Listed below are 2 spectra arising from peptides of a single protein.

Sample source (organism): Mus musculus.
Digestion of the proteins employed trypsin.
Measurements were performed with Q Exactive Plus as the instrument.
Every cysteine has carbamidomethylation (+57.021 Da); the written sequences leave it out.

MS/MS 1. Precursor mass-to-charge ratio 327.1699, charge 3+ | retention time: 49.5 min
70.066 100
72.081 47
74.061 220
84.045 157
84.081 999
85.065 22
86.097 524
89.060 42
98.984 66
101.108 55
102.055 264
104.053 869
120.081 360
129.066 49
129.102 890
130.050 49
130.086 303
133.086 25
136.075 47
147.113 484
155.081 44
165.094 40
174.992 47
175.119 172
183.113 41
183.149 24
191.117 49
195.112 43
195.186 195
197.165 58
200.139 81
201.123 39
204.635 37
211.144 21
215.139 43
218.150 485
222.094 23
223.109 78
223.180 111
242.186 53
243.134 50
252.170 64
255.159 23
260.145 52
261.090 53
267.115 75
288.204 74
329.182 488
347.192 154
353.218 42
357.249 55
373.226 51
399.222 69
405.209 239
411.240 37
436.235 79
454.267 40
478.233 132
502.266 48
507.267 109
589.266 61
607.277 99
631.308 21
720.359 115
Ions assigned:
- y1^2, 74.061
- imm. E-H2O, 84.045
- imm. K-NH3, 84.081
- imm. L/I, 86.097
- imm. K, 101.108
- imm. E, 102.055
- imm. M, 104.053
- y1-H2O, 129.102
- y1-NH3, 130.086
- y1, 147.113
- y3-H2O^2, 165.094
- y2-H2O, 200.139
- y2-NH3, 201.123
- internal LE-CO, 215.139
- y2, 218.150
- internal KL, 242.186
- internal LE, 243.134
- b2, 260.145
- internal EM, 261.090
- y3-H2O, 329.182
- y3, 347.192
- b3, 373.226
- y4, 478.233
- b4, 502.266
- y5-H2O, 589.266
- y5, 607.277
- y6, 720.359
Ranked matches:
  MKLEMEAK [99%]

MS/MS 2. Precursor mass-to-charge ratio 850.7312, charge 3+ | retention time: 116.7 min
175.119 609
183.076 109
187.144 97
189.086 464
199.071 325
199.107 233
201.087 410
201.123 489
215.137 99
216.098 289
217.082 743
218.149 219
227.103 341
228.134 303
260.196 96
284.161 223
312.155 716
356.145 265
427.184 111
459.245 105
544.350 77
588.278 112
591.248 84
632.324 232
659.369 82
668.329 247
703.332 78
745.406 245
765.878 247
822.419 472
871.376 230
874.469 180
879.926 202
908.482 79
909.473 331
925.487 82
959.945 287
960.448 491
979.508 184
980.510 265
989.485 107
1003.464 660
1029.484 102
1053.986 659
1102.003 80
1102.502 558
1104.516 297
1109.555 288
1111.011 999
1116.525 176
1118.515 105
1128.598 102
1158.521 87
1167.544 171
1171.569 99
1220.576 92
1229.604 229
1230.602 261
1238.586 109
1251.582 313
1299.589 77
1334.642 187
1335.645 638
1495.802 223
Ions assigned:
- y1, 175.119
- internal TI-CO, 187.144
- a2, 189.086
- b2-H2O, 199.071
- internal TI, 215.137
- internal NT, 216.098
- b2, 217.082
- internal IN, 228.134
- b3-H2O, 312.155
- b4-NH3, 427.184
- y3, 459.245
- y12^2, 765.878
- y13^2, 822.419
- y14^2, 879.926
- y15^2, 959.945
- y15^2 isotope, 960.448
- y16^2, 1003.464
- y17^2, 1053.986
- y18-H2O^2, 1102.003
- y18-NH3^2, 1102.502
- y18^2, 1111.011
- y9-NH3, 1158.521
- y19^2, 1167.544
Ranked matches:
  DTINTSCDIELLAACREEFHR [99%]

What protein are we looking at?
Unconventional myosin-VI (Myo6, Q64331).

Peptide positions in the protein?
MKLEMEAK (956-963), DTINTSCDIELLAACREEFHR (1064-1084).

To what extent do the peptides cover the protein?
2%, that is 29 of 1262 residues.